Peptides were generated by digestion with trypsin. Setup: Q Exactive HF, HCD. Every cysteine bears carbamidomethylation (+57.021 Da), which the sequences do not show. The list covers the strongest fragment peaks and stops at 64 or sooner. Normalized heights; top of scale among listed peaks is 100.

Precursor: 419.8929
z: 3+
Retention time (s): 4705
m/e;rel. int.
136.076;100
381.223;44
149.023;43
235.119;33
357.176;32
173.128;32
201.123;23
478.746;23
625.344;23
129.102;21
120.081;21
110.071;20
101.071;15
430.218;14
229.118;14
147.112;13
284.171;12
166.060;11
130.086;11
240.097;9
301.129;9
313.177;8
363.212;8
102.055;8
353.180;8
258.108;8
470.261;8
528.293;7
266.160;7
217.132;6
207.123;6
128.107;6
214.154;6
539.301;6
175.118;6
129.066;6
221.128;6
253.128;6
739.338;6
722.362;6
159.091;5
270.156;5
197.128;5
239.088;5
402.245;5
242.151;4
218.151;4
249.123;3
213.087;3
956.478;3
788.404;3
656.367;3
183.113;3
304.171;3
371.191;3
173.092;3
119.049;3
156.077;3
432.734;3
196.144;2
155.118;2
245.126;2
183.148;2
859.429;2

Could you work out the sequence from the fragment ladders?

The neutral mass is 1256.657 Da for the 3+ precursor at m/z 419.8929.

We read the y series from the C-terminus, starting from water plus a proton (19.018):
y1 147.112: +128.094 = K
y2 284.171: +137.059 = H
y3 381.223: +97.052 = P
y4 528.293: +147.070 = F
y5 625.344: +97.051 = P
y6 788.404: +163.060 = Y
From the last y ion to the whole peptide (MH+): 469.26 = a stretch that the mass alone does not identify

b series, reading in from the N-terminus, initial value a proton (1.007):
b2 229.118: +228.111 = a gap consistent with D + L/I, or E + V, or M + P
b3 357.176: +128.058 = Q
b4 470.261: +113.085 = L/I

Result: {228.111}QLYPFPHK, incomplete where a mass is shown. Read L as L or I.

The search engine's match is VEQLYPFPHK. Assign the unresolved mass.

- VE: calculated 228.111, observed 228.111
Whole peptide: calculated 1256.655 Da, measured 1256.657.

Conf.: 99%
Fragment assignments: 147.112 is y1 | 284.171 is y2 | 381.223 is y3 | 528.293 is y4 | 625.344 is y5 | 313.177 is y5^2 | 788.404 is y6 | 229.118 is b2 | 357.176 is b3 | 470.261 is b4 | 129.102 is y1-H2O | 130.086 is y1-NH3 | 266.160 is y2-H2O | 363.212 is y3-H2O | 859.429 is b7-H2O | 956.478 is b8-H2O | 201.123 is a2 | 207.123 is int. PH-CO | 214.154 is int. QL-CO | 217.132 is int. PF-CO | 235.119 is int. PH | 240.097 is int. EQ-H2O | 242.151 is int. QL | 245.126 is int. PF | 258.108 is int. EQ | 353.180 is int. EQL-H2O | 371.191 is int. EQL | 101.071 is immonium Q | 102.055 is immonium E | 110.071 is immonium H | 120.081 is immonium F | 136.076 is immonium Y